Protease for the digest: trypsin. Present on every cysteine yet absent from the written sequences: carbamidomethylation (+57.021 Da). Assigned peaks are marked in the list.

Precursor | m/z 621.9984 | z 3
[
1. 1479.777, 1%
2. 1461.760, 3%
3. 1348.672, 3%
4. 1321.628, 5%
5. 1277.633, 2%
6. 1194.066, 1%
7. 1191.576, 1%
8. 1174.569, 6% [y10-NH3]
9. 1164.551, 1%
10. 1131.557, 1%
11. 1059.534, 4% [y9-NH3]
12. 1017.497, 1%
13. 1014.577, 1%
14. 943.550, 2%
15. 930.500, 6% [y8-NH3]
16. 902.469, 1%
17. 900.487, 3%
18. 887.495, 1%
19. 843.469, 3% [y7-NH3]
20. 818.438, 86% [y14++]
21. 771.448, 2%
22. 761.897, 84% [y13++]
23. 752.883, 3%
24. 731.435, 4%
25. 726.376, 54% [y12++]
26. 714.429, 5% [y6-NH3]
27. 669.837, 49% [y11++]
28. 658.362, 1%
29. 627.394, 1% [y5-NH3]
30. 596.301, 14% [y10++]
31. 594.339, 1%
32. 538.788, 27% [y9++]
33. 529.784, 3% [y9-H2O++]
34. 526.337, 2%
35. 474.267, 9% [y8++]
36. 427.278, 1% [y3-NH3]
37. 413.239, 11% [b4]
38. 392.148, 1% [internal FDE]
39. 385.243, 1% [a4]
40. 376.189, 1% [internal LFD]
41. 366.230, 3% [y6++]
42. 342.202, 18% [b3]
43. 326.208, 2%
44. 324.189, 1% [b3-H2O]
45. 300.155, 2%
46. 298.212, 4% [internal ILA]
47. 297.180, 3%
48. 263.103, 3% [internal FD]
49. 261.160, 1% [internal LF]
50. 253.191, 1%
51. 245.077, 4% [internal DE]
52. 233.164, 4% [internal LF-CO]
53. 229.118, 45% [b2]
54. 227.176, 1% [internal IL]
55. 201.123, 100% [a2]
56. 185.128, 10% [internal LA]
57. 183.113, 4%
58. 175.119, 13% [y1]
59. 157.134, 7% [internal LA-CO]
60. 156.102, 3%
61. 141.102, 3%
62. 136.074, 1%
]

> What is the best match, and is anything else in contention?
DILALFDESESTVLRR (prob. 99%)

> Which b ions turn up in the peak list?
b2, b3 and b4.

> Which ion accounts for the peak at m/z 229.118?
The ion b2 accounts for m/z 229.118: the first 2 residues (DI), charge 1+.

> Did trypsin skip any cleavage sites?
The chain stayed uncut after R15, which makes 1.